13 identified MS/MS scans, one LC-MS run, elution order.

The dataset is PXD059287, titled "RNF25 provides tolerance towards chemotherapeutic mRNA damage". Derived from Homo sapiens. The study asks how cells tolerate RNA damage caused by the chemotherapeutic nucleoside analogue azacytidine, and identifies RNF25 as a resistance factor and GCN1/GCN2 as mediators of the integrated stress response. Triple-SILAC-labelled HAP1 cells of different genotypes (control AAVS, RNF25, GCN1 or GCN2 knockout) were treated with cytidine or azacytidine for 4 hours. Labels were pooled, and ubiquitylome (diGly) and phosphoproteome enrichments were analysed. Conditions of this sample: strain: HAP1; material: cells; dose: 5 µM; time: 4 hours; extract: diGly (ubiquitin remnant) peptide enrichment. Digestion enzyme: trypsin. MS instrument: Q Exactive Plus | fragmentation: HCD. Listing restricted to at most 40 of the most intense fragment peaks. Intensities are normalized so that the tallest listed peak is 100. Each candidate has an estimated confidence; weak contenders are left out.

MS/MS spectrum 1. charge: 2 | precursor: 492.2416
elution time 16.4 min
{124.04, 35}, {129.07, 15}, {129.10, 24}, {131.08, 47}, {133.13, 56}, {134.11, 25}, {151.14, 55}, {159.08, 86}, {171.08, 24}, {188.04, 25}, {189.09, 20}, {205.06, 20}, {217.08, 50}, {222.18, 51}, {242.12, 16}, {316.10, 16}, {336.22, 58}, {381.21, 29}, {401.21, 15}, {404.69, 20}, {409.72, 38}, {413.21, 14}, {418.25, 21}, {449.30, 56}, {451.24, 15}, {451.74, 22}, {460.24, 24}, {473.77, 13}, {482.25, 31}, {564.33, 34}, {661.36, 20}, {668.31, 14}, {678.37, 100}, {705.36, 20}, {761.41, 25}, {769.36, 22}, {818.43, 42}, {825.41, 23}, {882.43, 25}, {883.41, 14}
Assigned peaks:
- 131.08: a2
- 133.13: y1-H2O
- 134.11: y1-NH3
- 151.14: y1
- 159.08: b2
- 205.06: int GM[Oxidation]
- 222.18: y2
- 242.12: b3-CH4SO
- 336.22: y3
- 381.21: y7-CH4SO^2
- 404.69: y7-NH3^2
- 413.21: y7^2
- 449.30: y4
- 460.24: precursor-CH4SO^2
- 564.33: y5
- 678.37: y6
- 761.41: y7-CH4SO
- 818.43: y8-CH4SO
- 825.41: y7
- 882.43: y8
Peptide: TGM[Oxidation]NDLNAK[Label:2H(4)]
Confidence: 99%
Mods: oxidation on M3 and a SILAC label on K9 | Theoretical neutral mass: 982.4692 Da | Error: -0.5 ppm | Intensity explained: 64% | Order not shown by the fragments: none

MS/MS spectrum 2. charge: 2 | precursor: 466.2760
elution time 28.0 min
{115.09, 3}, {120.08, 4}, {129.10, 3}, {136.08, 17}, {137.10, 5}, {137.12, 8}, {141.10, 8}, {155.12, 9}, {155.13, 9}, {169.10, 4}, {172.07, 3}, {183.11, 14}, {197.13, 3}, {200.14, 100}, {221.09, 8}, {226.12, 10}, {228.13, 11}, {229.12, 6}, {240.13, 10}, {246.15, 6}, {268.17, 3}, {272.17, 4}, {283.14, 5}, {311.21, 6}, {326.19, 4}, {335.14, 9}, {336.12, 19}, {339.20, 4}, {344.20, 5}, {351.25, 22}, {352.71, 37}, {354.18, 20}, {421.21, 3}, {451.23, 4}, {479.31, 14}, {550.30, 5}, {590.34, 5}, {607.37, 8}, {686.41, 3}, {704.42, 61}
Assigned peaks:
- 137.12: y1-H2O
- 141.10: int AP-CO
- 155.13: y1
- 169.10: int AP
- 197.13: int PV
- 200.14: a2
- 226.12: int PQ
- 228.13: b2
- 268.17: int APV
- 283.14: int PQG
- 339.20: int IPQ
- 344.20: y7-NH3^2
- 351.25: y3
- 352.71: y7^2
- 354.18: int PQGA
- 451.23: int PQGAP
- 479.31: y5
- 550.30: int PQGAPV
- 590.34: y6-NH3
- 607.37: y6
- 704.42: y7
Peptide: NIPQGAPVK[Label:13C(6)15N(2)]
Confidence: 99%
Mods: a heavy SILAC label on K9 | Theoretical neutral mass: 930.5378 Da | Error: -0.4 ppm | Intensity explained: 72% | Order not shown by the fragments: N1-I2, G5-A6, P7-V8

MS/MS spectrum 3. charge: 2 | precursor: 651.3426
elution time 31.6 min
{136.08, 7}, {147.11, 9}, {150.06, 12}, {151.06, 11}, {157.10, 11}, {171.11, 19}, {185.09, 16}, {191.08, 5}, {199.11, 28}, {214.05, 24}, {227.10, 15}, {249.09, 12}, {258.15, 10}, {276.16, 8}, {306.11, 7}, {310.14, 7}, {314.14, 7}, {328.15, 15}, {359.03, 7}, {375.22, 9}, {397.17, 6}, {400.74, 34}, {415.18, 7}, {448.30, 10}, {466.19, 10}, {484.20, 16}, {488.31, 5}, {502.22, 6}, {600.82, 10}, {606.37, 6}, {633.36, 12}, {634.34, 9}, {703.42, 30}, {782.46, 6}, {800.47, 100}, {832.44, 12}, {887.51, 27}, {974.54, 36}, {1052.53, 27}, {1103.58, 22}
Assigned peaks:
- 157.10: int SP-CO
- 171.11: a2
- 185.09: int SP
- 199.11: b2
- 227.10: int PE
- 310.14: b3-H2O
- 314.14: int PES
- 328.15: b3
- 397.17: b4-H2O
- 400.74: y8^2
- 415.18: b4
- 448.30: y4
- 484.20: b5-H2O
- 502.22: b5
- 600.82: y12^2
- 606.37: y6
- 703.42: y7
- 782.46: y8-H2O
- 800.47: y8
- 887.51: y9
- 974.54: y10
- 1103.58: y11
Peptide: TPESSPPGTPIGR[Label:13C(6)]
Confidence: 99%
Mods: a heavy SILAC label on R13 | Theoretical neutral mass: 1300.6719 Da | Error: -0.9 ppm | Intensity explained: 69% | Order not shown by the fragments: G8-T9, P10-R13

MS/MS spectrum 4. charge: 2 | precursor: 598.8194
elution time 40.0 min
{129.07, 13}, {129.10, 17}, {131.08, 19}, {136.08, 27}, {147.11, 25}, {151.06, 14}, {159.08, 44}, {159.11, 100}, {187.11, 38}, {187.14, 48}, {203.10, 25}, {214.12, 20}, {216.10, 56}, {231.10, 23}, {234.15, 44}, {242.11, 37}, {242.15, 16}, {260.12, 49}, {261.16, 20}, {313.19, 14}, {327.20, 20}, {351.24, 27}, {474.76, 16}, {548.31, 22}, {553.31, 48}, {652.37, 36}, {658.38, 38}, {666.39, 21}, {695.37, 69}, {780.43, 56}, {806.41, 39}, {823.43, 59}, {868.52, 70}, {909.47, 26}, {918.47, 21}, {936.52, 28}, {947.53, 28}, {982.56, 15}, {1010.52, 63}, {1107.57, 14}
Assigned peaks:
- 159.11: a2
- 187.11: b2
- 351.24: y3
- 553.31: y5
- 666.39: y6
- 780.43: y7
- 909.47: y8
- 1010.52: y9
Peptide: SVTENLSDGLR[Label:13C(6)]
Confidence: 90%
Mods: a heavy SILAC label on R11 | Theoretical neutral mass: 1195.6140 Da | Error: +8.5 ppm | Intensity explained: 28% | Order not shown by the fragments: S1-V2, S7-D8, G9-R11
Probable second peptide in the scan: TGTLQFNTVSK (2+), giving y1 147.11, b2 159.08, y2 234.15, b3 260.12, y5 548.31, y6 695.37, y7 823.43, y8 936.52

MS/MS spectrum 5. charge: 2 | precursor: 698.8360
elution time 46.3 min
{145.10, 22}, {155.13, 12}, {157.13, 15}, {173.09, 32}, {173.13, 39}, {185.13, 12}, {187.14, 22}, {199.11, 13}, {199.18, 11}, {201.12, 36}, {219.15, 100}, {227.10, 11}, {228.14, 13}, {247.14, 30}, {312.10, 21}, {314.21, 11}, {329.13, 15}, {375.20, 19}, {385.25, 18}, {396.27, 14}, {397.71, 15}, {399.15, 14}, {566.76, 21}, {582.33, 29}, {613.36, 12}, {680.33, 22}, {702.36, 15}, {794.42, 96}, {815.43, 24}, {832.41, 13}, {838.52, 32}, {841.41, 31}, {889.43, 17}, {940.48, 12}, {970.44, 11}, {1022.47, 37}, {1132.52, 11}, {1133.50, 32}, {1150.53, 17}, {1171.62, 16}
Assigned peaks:
- 155.13: y1
- 219.15: a2
- 228.14: int VQ
- 247.14: b2
- 375.20: b3
- 396.27: y3
- 397.71: y7^2
- 399.15: int PDGE
- 566.76: y9-H2O^2
- 582.33: y5
- 794.42: y7
- 1022.47: y8
- 1132.52: y9-H2O
- 1133.50: y9-NH3
- 1150.53: y9
Peptide: FVQC[+125.0477]PDGELQK[+8.0142]
Confidence: 85%

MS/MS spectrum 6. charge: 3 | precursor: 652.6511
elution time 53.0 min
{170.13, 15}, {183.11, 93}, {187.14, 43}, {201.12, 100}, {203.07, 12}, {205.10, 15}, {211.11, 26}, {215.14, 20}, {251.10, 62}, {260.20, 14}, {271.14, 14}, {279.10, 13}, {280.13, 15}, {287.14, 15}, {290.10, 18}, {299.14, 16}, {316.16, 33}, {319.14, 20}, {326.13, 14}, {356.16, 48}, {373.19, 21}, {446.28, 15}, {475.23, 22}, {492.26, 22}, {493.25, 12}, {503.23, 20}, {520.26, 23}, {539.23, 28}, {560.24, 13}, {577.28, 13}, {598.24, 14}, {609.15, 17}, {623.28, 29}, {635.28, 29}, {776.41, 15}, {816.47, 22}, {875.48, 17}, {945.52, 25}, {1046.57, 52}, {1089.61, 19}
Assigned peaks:
- 201.12: a2
- 211.11: b2-H2O
- 260.20: y2
- 290.10: int SDS
- 326.13: b3-H2O
- 446.28: y3
- 816.47: y5
- 945.52: y6
- 1046.57: y7
Peptide: EVDYSDSLTEK[GG]QWLK at M+1
Confidence: 90%
Mods: a diglycine remnant of ubiquitin on K11 | Theoretical neutral mass: 1953.9320 Da | Intensity explained: 28% | Order not shown by the fragments: E1-L8, K11-Q12, L14-K15

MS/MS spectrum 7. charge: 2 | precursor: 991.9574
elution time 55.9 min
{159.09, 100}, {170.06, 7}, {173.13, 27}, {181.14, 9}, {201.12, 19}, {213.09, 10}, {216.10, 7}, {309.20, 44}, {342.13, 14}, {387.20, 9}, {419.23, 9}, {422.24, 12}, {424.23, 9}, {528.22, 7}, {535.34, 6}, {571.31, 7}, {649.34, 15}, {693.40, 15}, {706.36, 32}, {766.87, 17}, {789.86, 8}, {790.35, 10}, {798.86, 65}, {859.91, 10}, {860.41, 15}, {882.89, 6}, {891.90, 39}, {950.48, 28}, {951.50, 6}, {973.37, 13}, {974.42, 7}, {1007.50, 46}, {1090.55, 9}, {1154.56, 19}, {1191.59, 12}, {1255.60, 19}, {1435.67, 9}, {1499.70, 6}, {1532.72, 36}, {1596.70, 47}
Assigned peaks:
- 159.09: Imm-W
- 173.13: a2
- 181.14: y1
- 201.12: b2
- 213.09: int PD
- 309.20: y2
- 342.13: int PDE
- 387.20: b3
- 424.23: y3
- 649.34: y5
- 706.36: y6
- 789.86: y14-H2O^2
- 790.35: y14-NH3^2
- 798.86: y14^2
- 882.89: y15-H2O^2
- 891.90: y15^2
- 950.48: y8
- 1007.50: y9
- 1090.55: y10-CH4SO
- 1154.56: y10
- 1191.59: y11-CH4SO
- 1255.60: y11
- 1532.72: y14-CH4SO
- 1596.70: y14
Peptide: TVWPDETM[Oxidation]GPFGPQDQR[Label:13C(6)]
Confidence: 99%
Mods: oxidation on M8 and a heavy SILAC label on R17 | Theoretical neutral mass: 1981.8936 Da | Error: +3.4 ppm | Intensity explained: 80% | Order not shown by the fragments: T1-V2, P4-E6, P10-F11, P13-Q14

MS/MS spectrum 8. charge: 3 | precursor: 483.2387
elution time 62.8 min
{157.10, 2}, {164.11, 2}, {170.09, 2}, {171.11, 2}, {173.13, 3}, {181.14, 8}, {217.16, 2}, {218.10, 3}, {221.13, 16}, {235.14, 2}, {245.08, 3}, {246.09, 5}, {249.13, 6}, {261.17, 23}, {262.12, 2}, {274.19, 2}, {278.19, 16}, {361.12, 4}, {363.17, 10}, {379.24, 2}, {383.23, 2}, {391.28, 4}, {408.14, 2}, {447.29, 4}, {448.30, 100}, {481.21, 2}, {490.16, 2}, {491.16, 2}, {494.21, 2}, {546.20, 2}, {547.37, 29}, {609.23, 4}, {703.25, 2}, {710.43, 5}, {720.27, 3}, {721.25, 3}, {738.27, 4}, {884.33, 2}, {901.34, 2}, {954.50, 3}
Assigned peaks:
- 157.10: int VG
- 164.11: y1-NH3
- 171.11: int GL
- 181.14: y1
- 218.10: int NM-CO
- 221.13: a2
- 245.08: int DE
- 246.09: int NM
- 249.13: b2
- 261.17: y2-NH3
- 262.12: int FN
- 274.19: y5^2
- 278.19: y2
- 361.12: int NMD
- 363.17: b3
- 391.28: y3
- 408.14: int DEY
- 448.30: y4
- 490.16: int NMDE
- 494.21: b4
- 547.37: y5
- 609.23: b5
- 710.43: y6
- 720.27: b6-H2O
- 721.25: b6-NH3
- 738.27: b6
- 901.34: b7
- 954.50: y8
Peptide: TFNMDEYVGLPR[Label:13C(6)]
Confidence: 99%
Mods: a heavy SILAC label on R12 | Theoretical neutral mass: 1446.6909 Da | Error: +2.3 ppm | Intensity explained: 91% | Order not shown by the fragments: T1-F2

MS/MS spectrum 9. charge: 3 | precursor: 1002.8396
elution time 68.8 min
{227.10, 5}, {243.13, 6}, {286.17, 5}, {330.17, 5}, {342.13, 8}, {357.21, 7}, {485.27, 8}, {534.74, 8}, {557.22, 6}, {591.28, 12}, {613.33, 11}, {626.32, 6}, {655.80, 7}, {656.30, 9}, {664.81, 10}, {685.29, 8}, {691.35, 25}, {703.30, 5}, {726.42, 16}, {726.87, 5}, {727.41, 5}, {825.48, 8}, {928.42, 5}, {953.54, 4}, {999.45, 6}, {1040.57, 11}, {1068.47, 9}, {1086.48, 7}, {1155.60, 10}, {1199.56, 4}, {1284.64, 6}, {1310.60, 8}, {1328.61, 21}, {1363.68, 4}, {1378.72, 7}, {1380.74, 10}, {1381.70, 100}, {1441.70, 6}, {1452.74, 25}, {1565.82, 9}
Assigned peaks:
- 227.10: int PE
- 243.13: int LE
- 286.17: y2
- 330.17: int SLE
- 342.13: int PED
- 357.21: y3
- 485.27: y4
- 557.22: int PEDSQ
- 613.33: y5
- 626.32: int PQASLE
- 685.29: b10-H2O
- 691.35: y12^2
- 703.30: b10
- 726.42: y6
- 726.87: y13^2
- 825.48: y7
- 928.42: b12
- 953.54: y8
- 999.45: b13
- 1040.57: y9
- 1068.47: b14-H2O
- 1086.48: b14
- 1155.60: y10
- 1199.56: b15
- 1284.64: y11
- 1310.60: b16-H2O
- 1328.61: b16
- 1363.68: y12-H2O
- 1381.70: y12
- 1441.70: b17
- 1452.74: y13
- 1565.82: y14
Peptide: GGAGTGGTGSPQASLEILAPEDSQVLQQATR[Label:13C(6)15N(4)]
Confidence: 99%
Mods: a heavy SILAC label on R31 | Theoretical neutral mass: 3005.4929 Da | Error: +1.3 ppm | Intensity explained: 84% | Order not shown by the fragments: G1-S10, P11-Q12, T30-R31

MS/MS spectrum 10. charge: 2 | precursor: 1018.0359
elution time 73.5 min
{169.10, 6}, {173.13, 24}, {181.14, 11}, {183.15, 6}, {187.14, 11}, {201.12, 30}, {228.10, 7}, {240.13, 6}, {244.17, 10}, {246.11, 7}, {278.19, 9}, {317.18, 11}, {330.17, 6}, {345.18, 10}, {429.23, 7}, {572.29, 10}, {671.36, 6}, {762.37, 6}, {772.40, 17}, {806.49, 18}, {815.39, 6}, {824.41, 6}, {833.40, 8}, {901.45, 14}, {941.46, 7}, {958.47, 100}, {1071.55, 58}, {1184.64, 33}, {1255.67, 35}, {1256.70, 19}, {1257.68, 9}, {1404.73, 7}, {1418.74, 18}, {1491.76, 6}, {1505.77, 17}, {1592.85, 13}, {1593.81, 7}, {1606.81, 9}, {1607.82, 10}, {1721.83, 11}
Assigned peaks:
- 173.13: a2
- 181.14: y1
- 201.12: b2
- 330.17: int LDT
- 429.23: b4
- 572.29: y4
- 671.36: y5
- 762.37: b7-H2O
- 772.40: y6
- 833.40: b8-H2O
- 901.45: y7
- 941.46: y8-NH3
- 958.47: y8
- 1071.55: y9
- 1184.64: y10
- 1255.67: y11
- 1418.74: y12
- 1505.77: y13
- 1606.81: y14
- 1607.82: y14 iso1
- 1721.83: y15
Peptide: TVLDTSYALIGETVNNYR[Label:13C(6)]
Confidence: 90%
Mods: a heavy SILAC label on R18 | Theoretical neutral mass: 2034.0365 Da | Error: +10.2 ppm | Intensity explained: 72% | Order not shown by the fragments: T1-V2, N15-Y17

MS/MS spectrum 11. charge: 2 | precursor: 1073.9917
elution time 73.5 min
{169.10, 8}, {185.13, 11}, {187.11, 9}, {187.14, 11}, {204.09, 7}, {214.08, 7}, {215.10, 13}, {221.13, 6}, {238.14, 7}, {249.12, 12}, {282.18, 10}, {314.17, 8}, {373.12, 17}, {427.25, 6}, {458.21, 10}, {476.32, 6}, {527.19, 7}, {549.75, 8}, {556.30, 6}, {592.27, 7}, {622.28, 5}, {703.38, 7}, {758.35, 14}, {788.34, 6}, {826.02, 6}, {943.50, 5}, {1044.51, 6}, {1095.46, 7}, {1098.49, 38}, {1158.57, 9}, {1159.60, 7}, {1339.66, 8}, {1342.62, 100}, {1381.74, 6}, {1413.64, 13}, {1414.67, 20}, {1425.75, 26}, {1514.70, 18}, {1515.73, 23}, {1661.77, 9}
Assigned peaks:
- 169.10: int AP
- 185.13: y1
- 221.13: int FT-CO
- 249.12: int FT
- 314.17: y2
- 373.12: b3
- 427.25: y3
- 549.75: y9^2
- 556.30: y4
- 758.35: y6
- 1098.49: y9
- 1342.62: y11
- 1413.64: y12
- 1514.70: y13
- 1661.77: y14
Peptide: SC[+125.0477]GLFTAPFPQDSDELER[+10.0083]
Confidence: 90%

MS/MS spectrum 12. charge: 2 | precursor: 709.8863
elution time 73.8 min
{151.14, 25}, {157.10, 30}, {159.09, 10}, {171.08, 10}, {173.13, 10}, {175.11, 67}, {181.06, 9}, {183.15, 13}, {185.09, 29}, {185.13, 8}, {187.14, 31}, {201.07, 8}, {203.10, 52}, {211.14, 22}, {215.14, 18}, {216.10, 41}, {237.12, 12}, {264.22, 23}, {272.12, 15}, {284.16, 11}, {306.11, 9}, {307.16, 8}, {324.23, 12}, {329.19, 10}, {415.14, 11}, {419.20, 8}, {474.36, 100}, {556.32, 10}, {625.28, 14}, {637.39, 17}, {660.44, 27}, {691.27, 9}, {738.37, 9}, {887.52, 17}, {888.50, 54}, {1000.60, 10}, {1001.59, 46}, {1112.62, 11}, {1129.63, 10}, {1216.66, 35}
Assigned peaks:
- 151.14: y1
- 159.09: Imm-W
- 175.11: a2
- 183.15: int PL-CO
- 185.09: b2-H2O
- 203.10: b2
- 211.14: int PL
- 216.10: int SQ
- 264.22: y2
- 272.12: b3-H2O
- 324.23: int PLL
- 415.14: int C[+125.0477]W
- 474.36: y4
- 625.28: int LC[+125.0477]WP
- 660.44: y5
- 888.50: y6
- 1001.59: y7
- 1112.62: y8-NH3
- 1216.66: y9
Peptide: TTSQLC[+125.0477]WPLLK[+4.0251]
Confidence: 90%

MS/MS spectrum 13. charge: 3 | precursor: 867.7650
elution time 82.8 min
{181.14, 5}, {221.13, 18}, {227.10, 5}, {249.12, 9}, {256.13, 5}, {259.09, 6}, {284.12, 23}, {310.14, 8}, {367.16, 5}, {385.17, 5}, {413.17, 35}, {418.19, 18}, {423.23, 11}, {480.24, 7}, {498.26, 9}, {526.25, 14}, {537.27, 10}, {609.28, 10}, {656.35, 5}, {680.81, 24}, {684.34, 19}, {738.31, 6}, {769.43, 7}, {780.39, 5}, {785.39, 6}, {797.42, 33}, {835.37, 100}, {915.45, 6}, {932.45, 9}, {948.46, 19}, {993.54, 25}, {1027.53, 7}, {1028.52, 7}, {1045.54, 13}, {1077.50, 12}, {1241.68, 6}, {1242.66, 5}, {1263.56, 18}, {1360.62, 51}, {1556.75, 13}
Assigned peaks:
- 181.14: y1
- 221.13: a2
- 227.10: int PE
- 249.12: b2
- 259.09: int EE
- 284.12: int PGE
- 310.14: int PPD
- 413.17: int PGEE
- 418.19: y6^2
- 423.23: int PPDL
- 526.25: int PGEEL
- 537.27: int PPDLN
- 609.28: y4
- 680.81: y11^2
- 684.34: int PPDLNF
- 738.31: y5
- 785.39: b7
- 835.37: y6
- 932.45: b8
- 948.46: y7
- 1027.53: b9-H2O
- 1028.52: b9-NH3
- 1045.54: b9
- 1077.50: y8
- 1263.56: y10
- 1360.62: y11
- 1556.75: y13
Peptide: TFPPDLNFLPVPGEELPEEC[+125.0477]AR[+6.0201]
Confidence: 90%